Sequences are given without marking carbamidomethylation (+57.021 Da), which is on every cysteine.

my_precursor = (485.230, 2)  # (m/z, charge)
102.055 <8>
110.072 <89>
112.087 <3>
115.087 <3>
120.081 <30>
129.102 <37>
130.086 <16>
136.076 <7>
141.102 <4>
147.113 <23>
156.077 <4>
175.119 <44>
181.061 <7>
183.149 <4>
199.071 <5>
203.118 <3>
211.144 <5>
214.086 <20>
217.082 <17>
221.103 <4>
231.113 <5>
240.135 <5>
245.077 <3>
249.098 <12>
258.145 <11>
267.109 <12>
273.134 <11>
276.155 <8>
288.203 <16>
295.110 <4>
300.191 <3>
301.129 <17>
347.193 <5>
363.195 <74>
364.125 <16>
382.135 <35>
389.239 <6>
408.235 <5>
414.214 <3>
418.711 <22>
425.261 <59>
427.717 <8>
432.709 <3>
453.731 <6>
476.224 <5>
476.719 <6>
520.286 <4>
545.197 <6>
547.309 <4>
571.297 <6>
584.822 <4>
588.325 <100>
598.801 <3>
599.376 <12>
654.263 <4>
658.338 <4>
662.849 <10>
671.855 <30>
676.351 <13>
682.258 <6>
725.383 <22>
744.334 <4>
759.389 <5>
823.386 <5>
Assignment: DEHYHIR, 0.99
Explained intensity: 66%
Bond coverage: 6 of 6
Protein match: Apolipoprotein B-100 (APOB, P04114)
Protein positions: 2213-2219
Species: Homo sapiens
Cleavage: one end was not made by the enzyme
Annotated peaks: [(588.33, "y4"), (110.07, "imm(H)"), (363.20, "y5++"), (425.26, "y3"), (175.12, "y1"), (382.14, "b3"), (725.38, "y5"), (418.71, "y6-H2O++"), (301.13, "internal-HY"), (217.08, "a2"), (364.13, "b3-H2O"), (288.20, "y2"), (267.11, "internal-EH"), (249.10, "internal-EH-H2O"), (273.13, "internal-HY-CO"), (427.72, "y6++"), (102.06, "imm(E)"), (136.08, "imm(Y)"), (545.20, "b4"), (682.26, "b5"), (571.30, "y4-NH3"), (476.72, "parent-NH3++"), (408.24, "y3-NH3"), (476.22, "parent-H2O++"), (654.26, "a5"), (112.09, "imm(R-NH3)"), (414.21, "internal-YHI"), (245.08, "b2")]

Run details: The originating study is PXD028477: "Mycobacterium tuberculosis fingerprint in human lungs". Organisms in this study: Homo sapiens and Mycobacterium tuberculosis H37Rv. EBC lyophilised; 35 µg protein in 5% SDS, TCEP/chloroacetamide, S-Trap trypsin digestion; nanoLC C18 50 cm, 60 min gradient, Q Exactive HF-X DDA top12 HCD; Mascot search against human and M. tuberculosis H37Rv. Sample details: material: exhaled breath condensate; extract: total protein, trypsin digest. Enzymatic digestion was performed using trypsin. The mass spectrometer was Q Exactive HF-X.